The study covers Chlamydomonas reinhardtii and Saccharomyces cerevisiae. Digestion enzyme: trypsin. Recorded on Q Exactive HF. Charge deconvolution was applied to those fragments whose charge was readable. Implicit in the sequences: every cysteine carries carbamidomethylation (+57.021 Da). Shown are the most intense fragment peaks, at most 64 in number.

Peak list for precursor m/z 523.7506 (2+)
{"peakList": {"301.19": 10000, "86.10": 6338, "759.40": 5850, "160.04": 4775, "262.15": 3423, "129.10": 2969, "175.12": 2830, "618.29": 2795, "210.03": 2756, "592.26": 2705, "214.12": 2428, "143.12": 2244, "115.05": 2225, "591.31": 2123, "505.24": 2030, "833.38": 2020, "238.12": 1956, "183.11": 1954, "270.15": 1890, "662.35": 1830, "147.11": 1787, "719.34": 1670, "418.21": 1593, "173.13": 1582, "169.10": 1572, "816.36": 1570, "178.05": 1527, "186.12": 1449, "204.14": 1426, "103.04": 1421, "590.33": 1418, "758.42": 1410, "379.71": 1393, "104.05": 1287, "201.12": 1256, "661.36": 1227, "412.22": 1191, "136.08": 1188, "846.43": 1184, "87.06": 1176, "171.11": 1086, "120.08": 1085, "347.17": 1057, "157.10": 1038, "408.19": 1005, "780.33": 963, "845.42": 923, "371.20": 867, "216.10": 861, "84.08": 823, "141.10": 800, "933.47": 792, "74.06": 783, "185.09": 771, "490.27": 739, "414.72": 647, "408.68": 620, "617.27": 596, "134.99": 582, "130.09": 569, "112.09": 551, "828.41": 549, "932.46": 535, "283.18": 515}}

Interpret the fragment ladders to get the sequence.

Precursor at m/z 523.7506 and 2+, hence neutral mass 1045.487 Da.

y series, read from the C-terminus, beginning at water plus a proton (19.018):
y1 147.11: +128.09 = K
y2 204.14: +57.03 = G
y3 301.19: +97.05 = P
y? 618.29: +317.10 = a gap, perhaps M + W
y? 719.34: +101.05 = T
y? 833.38: +114.04 = N
y? 932.46: +99.08 = V
From the last y ion to the whole peptide (MH+): 114.03 = possibly N, or G + G

Start at 1.007 (a proton) and follow the b series from the N-terminus:
b? 115.05: +114.04 = possibly N, or G + G
b? 214.12: +99.07 = V
b? 617.27: +403.15 = an open gap

b 617.27 plus y 618.29 differs from the neutral mass plus two protons by 188.06 = a gap, perhaps G + M
b 617.27 plus y 301.19 differs from the neutral mass plus two protons by 129.04 = E

So far the sequence reads [gap 114.04]VNT[gap 188.06]EPGK, with masses in place of the unread parts.

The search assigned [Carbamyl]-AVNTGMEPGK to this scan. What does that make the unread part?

The gap of 114.04 is [Carbamyl]-A, calculated 114.043.
The gap of 188.06 is GM, calculated 188.062.
Whole peptide: calculated 1045.486 Da, measured 1045.487.

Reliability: 0.85
Labelled peaks: imm. T at 74.06, imm. K-17 at 84.08, a1 at 87.06, imm. M at 104.05, b1 at 115.05, y1-18 at 129.10, y1-17 at 130.09, y1 at 147.11, a2 at 186.12, y2 at 204.14, b2 at 214.12, y3-18 at 283.18, y3 at 301.19, y8-18^2 at 408.19, y8-17^2 at 408.68, y4-18 at 412.22, b6 at 617.27, y6 at 618.29, y7 at 719.34, y8-17 at 816.36, y8 at 833.38, y9 at 932.46